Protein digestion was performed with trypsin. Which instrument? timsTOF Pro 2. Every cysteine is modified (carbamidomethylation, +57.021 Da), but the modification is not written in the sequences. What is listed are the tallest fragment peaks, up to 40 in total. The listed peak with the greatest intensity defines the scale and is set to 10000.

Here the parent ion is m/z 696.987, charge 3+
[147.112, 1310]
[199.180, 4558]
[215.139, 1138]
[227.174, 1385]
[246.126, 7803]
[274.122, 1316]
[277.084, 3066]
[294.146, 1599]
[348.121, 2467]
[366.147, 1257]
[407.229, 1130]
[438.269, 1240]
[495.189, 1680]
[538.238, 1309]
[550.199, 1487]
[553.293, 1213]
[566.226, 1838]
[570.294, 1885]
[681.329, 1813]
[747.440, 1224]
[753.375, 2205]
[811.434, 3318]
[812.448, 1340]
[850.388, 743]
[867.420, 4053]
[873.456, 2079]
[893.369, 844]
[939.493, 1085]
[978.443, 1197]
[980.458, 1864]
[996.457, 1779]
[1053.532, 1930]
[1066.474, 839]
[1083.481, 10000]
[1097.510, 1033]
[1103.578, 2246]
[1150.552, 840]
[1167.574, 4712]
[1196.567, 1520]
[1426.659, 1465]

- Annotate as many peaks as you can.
  - y1 +K, 147.112
- y3 +YK, 438.269
- y4 +D, 553.293
- y6 +AE, 753.375
- y7 +N, 867.420
- y8 +E, 996.457
- y9 +S, 1083.481
- y10 +I, 1196.567
- y12 +TE, 1426.659
- b2 +CI, 274.122
- b4 +EM[+15.9949], 550.199
- b7 +ITE, 893.369
- y7-NH3, 850.388
- y8-H2O, 978.443
- y9-NH3, 1066.474
- a2, 246.126
- int. IT, 215.139
- int. EM[+15.9949], 277.084

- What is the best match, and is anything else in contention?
  - CIEM[+15.9949]ITEISENAEDYKK 99%
Likely also present: LINNQIQYLM[+15.9949]K, 2+, precursor 697.38. Ions: b2 227.174, y2 294.146, y3 407.229, y4 570.294, y6 811.434, y7 939.493, y8 1053.532, y9 1167.574